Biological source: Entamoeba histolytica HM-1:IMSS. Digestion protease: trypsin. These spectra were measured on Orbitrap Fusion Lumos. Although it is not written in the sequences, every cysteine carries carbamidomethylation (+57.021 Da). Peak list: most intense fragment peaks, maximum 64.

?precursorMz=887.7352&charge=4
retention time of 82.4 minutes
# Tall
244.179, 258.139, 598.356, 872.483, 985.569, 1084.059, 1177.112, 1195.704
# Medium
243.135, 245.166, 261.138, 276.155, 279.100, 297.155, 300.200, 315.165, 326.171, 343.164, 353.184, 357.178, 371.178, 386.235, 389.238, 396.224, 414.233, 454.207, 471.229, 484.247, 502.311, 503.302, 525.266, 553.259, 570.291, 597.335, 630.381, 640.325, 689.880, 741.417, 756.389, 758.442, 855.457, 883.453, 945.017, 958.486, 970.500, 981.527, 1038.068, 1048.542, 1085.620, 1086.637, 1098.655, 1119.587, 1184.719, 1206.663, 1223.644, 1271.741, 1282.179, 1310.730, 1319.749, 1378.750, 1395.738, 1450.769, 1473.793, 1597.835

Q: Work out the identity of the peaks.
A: 276.155: y2, 389.238: y3, 630.381: y5, 758.442: y6, 872.483: y7, 985.569: y8, 1098.655: y9, 1195.704: y10, 598.356: y10^2+, 1310.730: y11, 1473.793: y12, 315.165: b4, 414.233: b5, 756.389: b8, 1395.738: b13, 981.527: b18^2+, 1038.068: b19^2+, 1177.112: b21^2+, 1282.179: b23^2+, 741.417: y6-NH3, 855.457: y7-NH3, 297.155: b4-H2O, 396.224: b5-H2O, 525.266: b6-H2O, 1450.769: b26-H2O^2+, 243.135: internal-LE, 326.171: internal-DPL, 343.164: internal-VEN, 357.178: internal-AGVE

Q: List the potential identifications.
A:
- SVAGVENVFVQHKPVLEQLYDPLINQQLLEK (99%)

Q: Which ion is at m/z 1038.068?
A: m/z 1038.068 is due to b19^2+, that is, the first 19 residues (SVAGVENVFVQHKPVLEQL), charge 2+.

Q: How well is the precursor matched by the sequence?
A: +0.9 ppm, based on a calculated m/z of 887.7344.

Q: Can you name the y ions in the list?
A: y2, y3, y5, y6, y7, y8, y9, y10, y11 and y12.